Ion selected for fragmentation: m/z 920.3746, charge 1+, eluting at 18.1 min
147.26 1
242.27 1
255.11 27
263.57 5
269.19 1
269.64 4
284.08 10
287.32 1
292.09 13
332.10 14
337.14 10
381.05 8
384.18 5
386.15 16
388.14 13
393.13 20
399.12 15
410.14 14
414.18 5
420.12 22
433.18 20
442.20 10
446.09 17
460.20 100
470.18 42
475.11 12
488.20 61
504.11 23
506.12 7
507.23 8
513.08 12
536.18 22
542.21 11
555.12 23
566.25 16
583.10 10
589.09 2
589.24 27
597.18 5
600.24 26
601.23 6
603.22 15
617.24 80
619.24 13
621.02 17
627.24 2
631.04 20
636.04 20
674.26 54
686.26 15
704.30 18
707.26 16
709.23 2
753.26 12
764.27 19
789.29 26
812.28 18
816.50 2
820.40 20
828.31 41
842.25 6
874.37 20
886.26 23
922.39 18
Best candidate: SEDGVEGDL
Posterior probability: 99%
Chemical formula: C36H57N9O19; Calculated monoisotopic mass: 919.3771 Da; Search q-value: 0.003; From protein: Neuroblast differentiation-associated protein AHNAK (AHNAK, Q09666); Residues: 135-143; Species: Homo sapiens
Peak labels:
b(3): 332.10
y(4): 433.18
a(5): 460.20
b(5)-H2O: 470.18
b(5): 488.20
a(6): 589.24
b(6): 617.24
b(7): 674.26
y(7)-H2O: 686.26
y(7): 704.30
b(8): 789.29

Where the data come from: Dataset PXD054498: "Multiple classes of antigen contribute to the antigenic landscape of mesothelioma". Organism(s): Homo sapiens. Sample details: material: pleural effusion cells; clinical group: epithelioid malignant pleural mesothelioma; extract: HLA class I peptides (W6/32 immunoprecipitation). The peptides were not produced by a protease digestion step. Analysis was carried out on Bruker Daltonics timsTOF series.